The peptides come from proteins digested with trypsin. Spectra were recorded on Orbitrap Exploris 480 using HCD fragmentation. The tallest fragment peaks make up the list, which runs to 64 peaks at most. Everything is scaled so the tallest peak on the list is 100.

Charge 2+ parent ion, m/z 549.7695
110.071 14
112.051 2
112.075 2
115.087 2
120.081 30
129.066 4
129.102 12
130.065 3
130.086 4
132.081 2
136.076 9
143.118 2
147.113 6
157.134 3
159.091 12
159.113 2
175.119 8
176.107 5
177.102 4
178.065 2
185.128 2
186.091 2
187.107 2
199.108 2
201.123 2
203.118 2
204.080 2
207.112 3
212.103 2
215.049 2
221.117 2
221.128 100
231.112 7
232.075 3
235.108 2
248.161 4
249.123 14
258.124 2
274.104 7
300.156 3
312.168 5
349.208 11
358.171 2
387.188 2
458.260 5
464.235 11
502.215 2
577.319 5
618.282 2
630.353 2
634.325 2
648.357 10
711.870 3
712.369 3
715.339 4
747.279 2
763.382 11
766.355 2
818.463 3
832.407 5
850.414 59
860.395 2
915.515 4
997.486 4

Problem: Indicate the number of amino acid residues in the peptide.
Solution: Length: 10 residues.

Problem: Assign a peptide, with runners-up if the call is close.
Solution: TFSDALDTTK, probability 99%

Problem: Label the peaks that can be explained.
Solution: 147.113 y1 +K, 248.161 y2 +T, 349.208 y3 +T, 464.235 y4 +D, 577.319 y5 +L, 648.357 y6 +A, 763.382 y7 +D, 850.414 y8 +S, 997.486 y9 +F, 249.123 b2 +TF, 129.102 y1-18, 130.086 y1-17, 832.407 y8-18, 231.112 b2-18, 221.128 a2, 157.134 internal AL-28, 185.128 internal AL, 207.112 internal FS-28, 235.108 internal FS, 274.104 internal SDA, 300.156 internal DAL, 387.188 internal SDAL, 120.081 imm(F)

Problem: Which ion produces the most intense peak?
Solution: At m/z 221.128: a2, corresponding to the first 2 residues (TF), charge 1+, minus CO.

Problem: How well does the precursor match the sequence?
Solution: +0.3 ppm, based on a calculated m/z of 549.7693.

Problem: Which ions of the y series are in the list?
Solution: y1, y2, y3, y4, y5, y6, y7, y8 and y9.